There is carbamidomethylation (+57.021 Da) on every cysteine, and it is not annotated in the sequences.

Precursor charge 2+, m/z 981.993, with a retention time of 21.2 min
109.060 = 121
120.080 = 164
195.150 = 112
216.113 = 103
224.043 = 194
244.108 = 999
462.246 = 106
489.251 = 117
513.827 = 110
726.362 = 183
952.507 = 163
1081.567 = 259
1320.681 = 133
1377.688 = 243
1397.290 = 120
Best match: GWIDNGPAAELLTYDTVK [60%]
Observed mass: 1961.971 Da
Fragment annotation:
m/z 216.113: a2
m/z 244.108: b2
m/z 726.362: y6
m/z 1081.567: y9
m/z 1320.681: y12

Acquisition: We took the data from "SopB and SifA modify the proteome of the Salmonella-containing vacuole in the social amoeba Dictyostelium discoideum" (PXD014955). The study's record names Dictyostelium discoideum and Salmonella enterica subsp. enterica serovar Typhimurium str. 14028S. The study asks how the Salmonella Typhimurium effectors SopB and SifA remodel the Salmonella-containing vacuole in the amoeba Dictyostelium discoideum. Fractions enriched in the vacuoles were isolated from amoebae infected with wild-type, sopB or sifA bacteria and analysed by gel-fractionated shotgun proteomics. The sample: fraction: gel slice 1. Proteolysis was carried out with trypsin. Data were collected with HCD fragmentation on Q Exactive.